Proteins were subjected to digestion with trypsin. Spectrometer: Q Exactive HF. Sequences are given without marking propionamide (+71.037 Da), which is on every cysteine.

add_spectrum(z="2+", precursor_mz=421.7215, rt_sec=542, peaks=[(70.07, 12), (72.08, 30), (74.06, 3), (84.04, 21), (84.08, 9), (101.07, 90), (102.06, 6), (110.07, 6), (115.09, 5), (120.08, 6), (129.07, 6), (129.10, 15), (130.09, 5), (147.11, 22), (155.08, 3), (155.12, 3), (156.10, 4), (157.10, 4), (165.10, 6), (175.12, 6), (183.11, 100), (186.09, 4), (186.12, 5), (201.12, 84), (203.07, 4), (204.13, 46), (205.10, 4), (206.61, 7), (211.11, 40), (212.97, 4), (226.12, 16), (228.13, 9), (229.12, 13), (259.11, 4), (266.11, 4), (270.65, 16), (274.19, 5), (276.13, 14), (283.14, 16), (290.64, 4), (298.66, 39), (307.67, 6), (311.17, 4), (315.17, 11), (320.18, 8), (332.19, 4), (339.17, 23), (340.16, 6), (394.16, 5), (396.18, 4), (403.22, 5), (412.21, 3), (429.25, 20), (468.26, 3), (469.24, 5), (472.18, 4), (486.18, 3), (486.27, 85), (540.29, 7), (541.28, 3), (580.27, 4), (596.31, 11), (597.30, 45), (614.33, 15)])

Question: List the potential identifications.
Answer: EVQGPQGK (99%)

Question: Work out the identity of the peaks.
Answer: imm P at 70.07, imm V at 72.08, imm E-H2O at 84.04, imm K-NH3 at 84.08, imm Q at 101.07, a1 at 102.06, y1-H2O at 129.10, y1-NH3 at 130.09, y1 at 147.11, internal GP at 155.08, internal QG at 186.09, y2-H2O at 186.12, a2 at 201.12, y2 at 204.13, y4-NH3++ at 206.61, b2-H2O at 211.11, internal PQ at 226.12, internal VQ at 228.13, b2 at 229.12, internal QGP at 283.14, y6++ at 307.67, y3-NH3 at 315.17, y3 at 332.19, b3-H2O at 339.17, internal GPQG at 340.16, b4-H2O at 396.18, y4 at 429.25, y5-NH3 at 469.24, y5 at 486.27, y6-NH3 at 597.30, y6 at 614.33

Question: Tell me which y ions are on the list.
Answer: y1, y2, y3, y4, y5 and y6.

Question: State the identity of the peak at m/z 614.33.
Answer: The signal at m/z 614.33 is annotated y6: the last 6 residues (QGPQGK), charge 1+.

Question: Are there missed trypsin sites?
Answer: There are none.

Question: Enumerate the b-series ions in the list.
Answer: b2.